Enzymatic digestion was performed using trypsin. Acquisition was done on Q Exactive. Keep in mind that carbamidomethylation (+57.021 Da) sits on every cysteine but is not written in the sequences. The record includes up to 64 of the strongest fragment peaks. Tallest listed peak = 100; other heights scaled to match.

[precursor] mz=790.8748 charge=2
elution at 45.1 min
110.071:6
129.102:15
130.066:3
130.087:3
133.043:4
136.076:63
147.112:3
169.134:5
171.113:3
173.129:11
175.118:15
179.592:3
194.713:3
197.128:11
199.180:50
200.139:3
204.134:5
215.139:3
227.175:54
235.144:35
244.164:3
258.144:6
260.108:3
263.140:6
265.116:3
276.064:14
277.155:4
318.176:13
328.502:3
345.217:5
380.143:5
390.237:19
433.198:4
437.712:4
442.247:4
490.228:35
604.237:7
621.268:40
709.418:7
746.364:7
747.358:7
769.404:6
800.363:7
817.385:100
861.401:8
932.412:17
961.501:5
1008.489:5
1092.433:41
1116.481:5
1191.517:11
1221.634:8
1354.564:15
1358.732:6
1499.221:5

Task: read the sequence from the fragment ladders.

Precursor m/z 790.8748 at 2+ works out to 1579.735 Da neutral mass.

y ladder, read from the C-terminal end, beginning with water plus a proton (19.018):
y1 147.112: +128.094 = K
y2 204.134: +57.022 = G
y3 318.176: +114.042 = N
y4 433.198: +115.022 = D
y5 490.228: +57.030 = G
y6 621.268: +131.040 = M
y8 817.385: +196.117 = possibly P + V
y9 932.412: +115.027 = D
y10 1092.433: +160.021 = C(+57.02)
y11 1191.517: +99.084 = V
y12 1354.564: +163.047 = Y
Whole peptide (MH+) minus the last y ion: 226.18 = possibly L/I + L/I

Beginning at a proton (1.007), read the b ions from the N-terminus:
b2 227.175: +226.168 = possibly L/I + L/I
b3 390.237: +163.062 = Y
b(n) 861.401: +471.164 = a stretch that the mass alone does not identify

The complement of y 817.385 lies 97.04 from b 861.401: P
The complement of y 621.268 lies 99.08 from b 861.401: V

Reading, N- to C-terminus: (226.168 Da)YVCDPVMGDNGK (unresolved stretches are given as masses).

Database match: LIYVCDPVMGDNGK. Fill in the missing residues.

226.168 Da is LI, whose residues add up to 226.168.
The peptide's calculated mass is 1579.737 Da.

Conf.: 0.99
Peak annotations: y1-H2O at 129.102; y1-NH3 at 130.087; imm C(cam) at 133.043; imm Y at 136.076; y1 at 147.112; internal PV-CO at 169.134; internal PV at 197.128; a2 at 199.180; y2 at 204.134; b2 at 227.175; internal YV-CO at 235.144; internal YV at 263.140; internal CD at 276.064; internal IY at 277.155; y3 at 318.176; b3 at 390.237; y4 at 433.198; y5 at 490.228; y6-NH3 at 604.237; y6 at 621.268; b6-H2O at 746.364; y8-NH3 at 800.363; y8 at 817.385; b7 at 861.401; y9 at 932.412; y10 at 1092.433; y11 at 1191.517; y12 at 1354.564